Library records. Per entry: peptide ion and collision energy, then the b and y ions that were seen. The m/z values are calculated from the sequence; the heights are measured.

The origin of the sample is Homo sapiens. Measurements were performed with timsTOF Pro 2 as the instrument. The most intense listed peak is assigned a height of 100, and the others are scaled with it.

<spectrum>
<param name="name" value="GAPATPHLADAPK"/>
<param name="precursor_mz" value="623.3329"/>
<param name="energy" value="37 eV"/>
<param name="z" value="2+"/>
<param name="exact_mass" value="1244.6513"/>
<mz>501.267 751.410 848.462 931.463 1020.547</mz>
<intensity>100 74 47 36 27</intensity>
<annotation>"y5" "y7" "y8" "b10" "y10"</annotation>
</spectrum>

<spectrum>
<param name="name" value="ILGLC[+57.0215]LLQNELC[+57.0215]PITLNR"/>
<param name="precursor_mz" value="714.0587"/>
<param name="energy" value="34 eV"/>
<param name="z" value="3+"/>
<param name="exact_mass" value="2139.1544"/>
<mz>437.234 558.298 670.396 713.430 783.480 873.461 911.538 986.545 1267.708</mz>
<intensity>100 48 68 86 68 81 81 43 61</intensity>
<annotation>"y7^2+" "y9^2+" "b6" "y6" "b7" "y7" "b8" "y8" "b11"</annotation>
</spectrum>

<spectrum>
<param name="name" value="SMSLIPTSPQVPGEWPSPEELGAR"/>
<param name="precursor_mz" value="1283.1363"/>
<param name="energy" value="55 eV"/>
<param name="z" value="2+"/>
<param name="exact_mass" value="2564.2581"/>
<mz>306.112 419.196 532.280 629.333 730.380 771.400 817.412 858.432 914.465 955.484 1141.564 1141.592 1295.666 1424.680 1424.709</mz>
<intensity>63 67 77 52 65 100 44 39 82 24 78 61 34 46 18</intensity>
<annotation>"b3" "b4" "b5" "b6" "b7" "y7" "b8" "y8" "b9" "y9" "y10" "b11" "b13" "y13" "b14"</annotation>
</spectrum>